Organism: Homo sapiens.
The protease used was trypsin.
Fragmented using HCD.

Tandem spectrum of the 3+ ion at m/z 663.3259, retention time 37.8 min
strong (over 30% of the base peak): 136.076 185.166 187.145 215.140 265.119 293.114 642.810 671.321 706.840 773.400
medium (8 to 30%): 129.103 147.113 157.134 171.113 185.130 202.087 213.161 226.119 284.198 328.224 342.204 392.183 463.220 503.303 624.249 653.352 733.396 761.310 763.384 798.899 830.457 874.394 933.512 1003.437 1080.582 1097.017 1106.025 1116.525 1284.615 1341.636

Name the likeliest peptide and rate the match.
YEVALAGPALELHN[Deamidated]C[Carbamidomethyl]MAK
Chance of being right: 0.99

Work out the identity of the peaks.
y(1)-H2O (129.103), imm(Y) (136.076), y(1) (147.113), internal AL-CO (157.134), internal VA (171.113), internal AL (185.130), internal AGP (226.119), a(2) (265.119), internal VAL (284.198), b(2) (293.114), b(3) (392.183), b(4) (463.220), y(5) (624.249), y(11)++ (642.810), y(12)++ (671.321), y(13)++ (706.840), y(6) (761.310), y(14)++ (763.384), y(15)++ (798.899), y(7) (874.394), y(8) (1003.437), y(9) (1116.525), y(11) (1284.615), y(12) (1341.636)

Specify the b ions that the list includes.
b2, b3 and b4.